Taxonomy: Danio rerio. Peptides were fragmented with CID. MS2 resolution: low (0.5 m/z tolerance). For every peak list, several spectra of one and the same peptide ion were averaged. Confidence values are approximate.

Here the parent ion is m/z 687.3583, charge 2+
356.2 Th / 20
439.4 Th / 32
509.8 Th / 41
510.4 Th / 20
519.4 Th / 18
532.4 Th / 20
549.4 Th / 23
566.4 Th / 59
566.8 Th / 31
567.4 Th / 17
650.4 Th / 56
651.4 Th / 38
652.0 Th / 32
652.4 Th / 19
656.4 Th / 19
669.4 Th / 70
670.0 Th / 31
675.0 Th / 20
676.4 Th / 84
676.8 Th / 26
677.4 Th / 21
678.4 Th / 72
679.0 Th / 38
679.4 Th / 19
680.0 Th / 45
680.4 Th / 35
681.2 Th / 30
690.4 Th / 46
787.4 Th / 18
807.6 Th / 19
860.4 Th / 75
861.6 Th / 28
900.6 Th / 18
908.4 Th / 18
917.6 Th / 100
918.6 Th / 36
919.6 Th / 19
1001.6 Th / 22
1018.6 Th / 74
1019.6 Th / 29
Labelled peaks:
* 549.4 = y5
* 650.4 = y6 +T
* 860.4 = y8 +PI
* 917.6 = y9 +G
* 1018.6 = y10 +T
* 509.8 = y10++
* 566.4 = y11++ +L
* 356.2 = b3 +ELL
* 532.4 = y5-NH3
* 900.6 = y9-NH3
* 1001.6 = y10-NH3
* 439.4 = b4-H2O
* 807.6 = b8-H2O
* 678.4 = p-H2O++
* 861.6 = y8 iso1
* 918.6 = y9 iso1
* 1019.6 = y10 iso1
Candidate sequences:
1. ELLTGPITC(+57.02)AGNK: firm
Chemical formula: C58H100N16O20S
Monoisotopic mass: 1372.7021 Da
Bond coverage: 6 of 12
Protein match: Apoptosis-associated speck-like protein containing a CARD (pycard, Q9I9N6)
Residues: 167-179
Organism: Danio rerio
Residues whose order the peaks leave open: E1-L2, P6-I7, C9-K13